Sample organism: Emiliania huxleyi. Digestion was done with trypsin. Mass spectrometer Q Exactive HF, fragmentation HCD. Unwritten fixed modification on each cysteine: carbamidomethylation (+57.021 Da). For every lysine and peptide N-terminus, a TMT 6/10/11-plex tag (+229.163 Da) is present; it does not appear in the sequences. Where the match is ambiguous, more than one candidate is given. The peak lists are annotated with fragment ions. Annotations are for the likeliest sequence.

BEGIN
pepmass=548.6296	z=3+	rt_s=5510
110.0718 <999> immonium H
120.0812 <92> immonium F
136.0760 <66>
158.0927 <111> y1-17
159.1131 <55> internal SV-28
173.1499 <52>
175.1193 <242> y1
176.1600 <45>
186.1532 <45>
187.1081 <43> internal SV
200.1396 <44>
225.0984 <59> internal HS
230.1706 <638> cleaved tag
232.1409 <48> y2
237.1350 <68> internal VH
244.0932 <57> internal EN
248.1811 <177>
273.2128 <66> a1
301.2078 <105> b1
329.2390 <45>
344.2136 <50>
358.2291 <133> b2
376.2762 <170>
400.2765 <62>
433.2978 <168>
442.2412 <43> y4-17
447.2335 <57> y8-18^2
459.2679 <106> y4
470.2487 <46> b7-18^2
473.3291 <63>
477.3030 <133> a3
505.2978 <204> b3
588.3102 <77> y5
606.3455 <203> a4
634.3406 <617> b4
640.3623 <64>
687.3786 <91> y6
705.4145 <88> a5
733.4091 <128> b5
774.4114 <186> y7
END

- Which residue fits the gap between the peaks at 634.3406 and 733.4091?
  The residue mass of valine (V) is 99.0684, which matches the gap of 99.0685.

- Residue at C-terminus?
  R (arginine).

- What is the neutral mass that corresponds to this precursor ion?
  Mass (neutral) 1642.867 Da, computed as (m/z − 1.00728) × 3.

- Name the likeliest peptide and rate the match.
  AGFEVHSVENIGR (prob. 99%)

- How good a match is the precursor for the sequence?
  The error is +2.4 ppm relative to the theoretical m/z of 548.6283.

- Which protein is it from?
  sphingolipid C(9)-methyltransferase (EMIHUDRAFT_365614, R1D4J5), residues 361 to 373; number of other genes with the same peptide: 1.

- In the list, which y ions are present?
  y1, y2, y4, y5, y6 and y7.

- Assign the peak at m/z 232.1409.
  Identity of m/z 232.1409: y2 - the last 2 residues (GR), charge 1+.